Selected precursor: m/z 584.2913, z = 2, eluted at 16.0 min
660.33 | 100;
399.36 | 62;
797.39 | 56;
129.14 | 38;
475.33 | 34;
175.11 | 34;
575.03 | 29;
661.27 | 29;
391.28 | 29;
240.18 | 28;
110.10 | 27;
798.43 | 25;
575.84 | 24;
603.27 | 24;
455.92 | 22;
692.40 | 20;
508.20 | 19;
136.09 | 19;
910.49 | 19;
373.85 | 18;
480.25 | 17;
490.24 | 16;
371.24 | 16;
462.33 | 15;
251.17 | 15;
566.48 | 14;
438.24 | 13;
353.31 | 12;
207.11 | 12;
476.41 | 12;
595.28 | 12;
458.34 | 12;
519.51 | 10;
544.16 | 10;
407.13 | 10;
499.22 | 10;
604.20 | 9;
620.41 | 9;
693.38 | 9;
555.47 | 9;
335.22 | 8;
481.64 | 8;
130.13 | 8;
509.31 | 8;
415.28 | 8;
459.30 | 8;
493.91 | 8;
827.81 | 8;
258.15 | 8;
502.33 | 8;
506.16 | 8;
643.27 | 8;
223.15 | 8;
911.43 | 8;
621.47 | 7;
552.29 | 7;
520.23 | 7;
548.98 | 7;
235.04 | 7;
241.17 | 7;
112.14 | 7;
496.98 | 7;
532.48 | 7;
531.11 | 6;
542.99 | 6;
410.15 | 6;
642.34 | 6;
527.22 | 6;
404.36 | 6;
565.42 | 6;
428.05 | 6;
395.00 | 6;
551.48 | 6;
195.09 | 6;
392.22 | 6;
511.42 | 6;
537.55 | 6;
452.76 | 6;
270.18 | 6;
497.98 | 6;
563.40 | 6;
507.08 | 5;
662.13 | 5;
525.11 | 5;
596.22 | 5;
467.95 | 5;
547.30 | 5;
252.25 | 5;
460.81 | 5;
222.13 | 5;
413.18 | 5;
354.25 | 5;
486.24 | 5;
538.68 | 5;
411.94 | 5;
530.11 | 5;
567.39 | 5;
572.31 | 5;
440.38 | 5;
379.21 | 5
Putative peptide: EKLHGPDSER, very high
Mods: none
Share of listed intensity explained: 47%
Species: Mus musculus
Measured neutral mass: 1166.568 Da
Residues whose order the peaks leave open: E1-K2, S8-E9
Peaks accounted for: 110.10 (Imm-H), 175.11 (y1), 240.18 (b2-H2O), 258.15 (b2), 353.31 (b3-H2O), 371.24 (b3), 391.28 (y3), 392.22 (y3 13C), 399.36 (y7^2+), 455.92 (y8^2+), 480.25 (a4), 490.24 (b4-H2O), 506.16 (y4), 508.20 (b4), 509.31 (b4 13C), 547.30 (b5-H2O), 565.42 (b5), 603.27 (y5), 604.20 (y5 13C), 642.34 (y6-H2O), 643.27 (y6-NH3), 660.33 (y6), 661.27 (y6 13C), 797.39 (y7), 798.43 (y7 13C), 910.49 (y8), 911.43 (y8 13C)

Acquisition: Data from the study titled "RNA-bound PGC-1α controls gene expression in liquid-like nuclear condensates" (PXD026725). Organism: Mus musculus. Proteolysis was carried out with trypsin. Fragments were measured at unit resolution, so match them within 0.5 m/z.